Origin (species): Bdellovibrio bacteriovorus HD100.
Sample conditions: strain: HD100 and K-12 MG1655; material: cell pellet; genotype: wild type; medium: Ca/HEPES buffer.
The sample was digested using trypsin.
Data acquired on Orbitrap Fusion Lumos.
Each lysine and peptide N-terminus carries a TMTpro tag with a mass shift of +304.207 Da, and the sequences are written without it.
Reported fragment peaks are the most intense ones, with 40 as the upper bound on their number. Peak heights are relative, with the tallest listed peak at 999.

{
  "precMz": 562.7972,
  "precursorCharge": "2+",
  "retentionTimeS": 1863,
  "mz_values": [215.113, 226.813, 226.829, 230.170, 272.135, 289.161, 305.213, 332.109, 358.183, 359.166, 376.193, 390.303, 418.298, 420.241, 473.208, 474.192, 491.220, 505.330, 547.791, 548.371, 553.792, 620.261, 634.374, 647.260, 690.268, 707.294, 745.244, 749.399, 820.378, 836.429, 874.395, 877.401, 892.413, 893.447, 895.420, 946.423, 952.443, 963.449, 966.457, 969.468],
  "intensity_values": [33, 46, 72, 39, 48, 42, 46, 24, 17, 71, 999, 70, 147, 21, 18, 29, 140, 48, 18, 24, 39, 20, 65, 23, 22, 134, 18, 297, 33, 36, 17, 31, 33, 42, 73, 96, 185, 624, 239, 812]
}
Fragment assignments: y2-17 (215.113); y3-17 (272.135); y3 (289.161); whole tag (305.213); internal SED (332.109); y4-18 (358.183); y4-17 (359.166); y4 (376.193); a1 (390.303); b1 (418.298); y5-18 (473.208); y5-17 (474.192); y5 (491.220); b2 (505.330); parent-18^2 (553.792); y6 (620.261); b3 (634.374); y7-17 (690.268); y7 (707.294); b4 (749.399); b5 (836.429); b6 (893.447)
ID: ISEDSGGR
Probability correct: 99%
Elemental formula: C39[13C]7H78N12[15N]2O18
Calculated mass: 1123.5794 Da
Error: +0.4 ppm
Source protein: FecR protein domain-containing protein (Bd3031, Q6MIW4)
Residues: 104-111
Precursor neutral mass: 1123.580 Da